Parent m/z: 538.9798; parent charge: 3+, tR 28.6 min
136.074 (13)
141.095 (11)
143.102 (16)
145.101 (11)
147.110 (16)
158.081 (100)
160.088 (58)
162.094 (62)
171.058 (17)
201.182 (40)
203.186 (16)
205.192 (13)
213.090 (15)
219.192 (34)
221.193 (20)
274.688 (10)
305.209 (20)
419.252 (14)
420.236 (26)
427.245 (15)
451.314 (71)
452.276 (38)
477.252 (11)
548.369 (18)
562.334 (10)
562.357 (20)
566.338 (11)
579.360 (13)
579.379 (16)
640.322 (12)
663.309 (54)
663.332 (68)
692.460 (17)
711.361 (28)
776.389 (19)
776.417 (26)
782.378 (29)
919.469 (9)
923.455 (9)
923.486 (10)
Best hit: [+304.2054]-DQDIFIQK[+304.2054], probability 0.99
Calculated mass: 1613.9238 Da
Precursor mass error: -3.9 ppm
Intensity explained: 25%
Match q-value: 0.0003
Protein: Biliverdin reductase A (Blvra, Q9CY64)
Protein's organism: Mus musculus
Precursor neutral mass: 1613.918 Da
Order not shown by the fragments: Q2-D3
Identified fragments:
- 451.314: y1
- 579.379: y2
- 692.460: y3
- 420.236: b1
- 663.332: b3
- 776.417: b4
- 923.486: b5
- 562.357: y2-NH3

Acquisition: This sample is of Mus musculus origin. Conditions of this sample: material: cultured fibroblast cells; time: 24 h treatment; medium: DMEM with 10% fetal bovine serum; mixed in run: normal NIH-3T3 and Ras-transformed NIH-3T3 cells treated with vehicle (DMSO), geldanamycin, PU-H71 or pochoxime A. Peptides were generated by digestion with trypsin. Instrument | TripleTOF 5600.